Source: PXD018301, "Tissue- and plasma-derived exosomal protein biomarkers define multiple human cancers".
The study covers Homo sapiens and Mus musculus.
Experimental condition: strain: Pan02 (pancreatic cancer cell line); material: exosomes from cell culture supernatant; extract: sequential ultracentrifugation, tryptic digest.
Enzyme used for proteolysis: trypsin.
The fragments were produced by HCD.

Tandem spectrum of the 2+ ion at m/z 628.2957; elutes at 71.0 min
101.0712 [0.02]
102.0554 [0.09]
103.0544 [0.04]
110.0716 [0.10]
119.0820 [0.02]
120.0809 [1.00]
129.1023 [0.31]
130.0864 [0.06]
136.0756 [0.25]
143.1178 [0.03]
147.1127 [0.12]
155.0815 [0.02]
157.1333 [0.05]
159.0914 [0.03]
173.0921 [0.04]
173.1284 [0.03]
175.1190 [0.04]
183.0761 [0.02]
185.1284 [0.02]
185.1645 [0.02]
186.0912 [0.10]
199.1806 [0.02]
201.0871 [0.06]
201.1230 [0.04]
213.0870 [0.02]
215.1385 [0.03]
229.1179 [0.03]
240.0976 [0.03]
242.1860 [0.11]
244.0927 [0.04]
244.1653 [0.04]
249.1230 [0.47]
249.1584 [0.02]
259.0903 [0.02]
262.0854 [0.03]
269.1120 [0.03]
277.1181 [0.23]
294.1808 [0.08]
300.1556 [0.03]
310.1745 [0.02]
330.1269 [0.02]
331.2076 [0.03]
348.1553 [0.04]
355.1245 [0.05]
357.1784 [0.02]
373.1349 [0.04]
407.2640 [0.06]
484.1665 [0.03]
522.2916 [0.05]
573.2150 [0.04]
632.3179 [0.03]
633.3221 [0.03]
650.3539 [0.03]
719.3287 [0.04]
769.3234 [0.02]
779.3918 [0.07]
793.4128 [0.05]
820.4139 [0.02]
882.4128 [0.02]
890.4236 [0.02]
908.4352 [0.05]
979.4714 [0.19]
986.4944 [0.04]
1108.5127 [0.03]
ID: FEAEEQDLFK - 0.99
PTMs: none
Calculated monoisotopic mass: 1254.5768 Da
Matched intensity: 70%
Precursor neutral mass: 1254.577 Da
Peptide ends: one end was not made by the enzyme
Residues whose order the peaks leave open: none
Interpreted peaks:
101.0712 [0.02] "imm Q"
102.0554 [0.09] "imm E"
103.0544 [0.04] "unknown"
110.0716 [0.10] "unknown"
119.0820 [0.02] "unknown"
120.0809 [1.00] "imm F"
129.1023 [0.31] "y_1-18"
130.0864 [0.06] "y_1-17"
136.0756 [0.25] "unknown"
143.1178 [0.03] "unknown"
147.1127 [0.12] "y_1"
155.0815 [0.02] "unknown"
157.1333 [0.05] "unknown"
159.0914 [0.03] "unknown"
173.0921 [0.04] "internal EA-28"
173.1284 [0.03] "unknown"
175.1190 [0.04] "unknown"
183.0761 [0.02] "internal EA-18"
185.1284 [0.02] "unknown"
185.1645 [0.02] "unknown"
186.0912 [0.10] "unknown"
199.1806 [0.02] "unknown"
201.0871 [0.06] "internal EA"
201.1230 [0.04] "internal DL-28"
213.0870 [0.02] "unknown"
215.1385 [0.03] "unknown"
229.1179 [0.03] "internal DL"
240.0976 [0.03] "unknown"
242.1860 [0.11] "unknown"
244.0927 [0.04] "internal QD"
244.1653 [0.04] "unknown"
249.1230 [0.47] "a_2"
249.1584 [0.02] "unknown"
259.0903 [0.02] "internal EE"
262.0854 [0.03] "unknown"
269.1120 [0.03] "unknown"
277.1181 [0.23] "b_2"
294.1808 [0.08] "y_2"
300.1556 [0.03] "unknown"
310.1745 [0.02] "unknown"
330.1269 [0.02] "internal EAE"
331.2076 [0.03] "unknown"
348.1553 [0.04] "b_3"
355.1245 [0.05] "internal EQD-18"
357.1784 [0.02] "internal QDL"
373.1349 [0.04] "internal EQD"
407.2640 [0.06] "y_3"
484.1665 [0.03] "unknown"
522.2916 [0.05] "y_4"
573.2150 [0.04] "unknown"
632.3179 [0.03] "unknown"
633.3221 [0.03] "y_5-17"
650.3539 [0.03] "y_5"
719.3287 [0.04] "unknown"
769.3234 [0.02] "unknown"
779.3918 [0.07] "y_6"
793.4128 [0.05] "unknown"
820.4139 [0.02] "unknown"
882.4128 [0.02] "unknown"
890.4236 [0.02] "y_7-18"
908.4352 [0.05] "y_7"
979.4714 [0.19] "y_8"
986.4944 [0.04] "unknown"
1108.5127 [0.03] "y_9"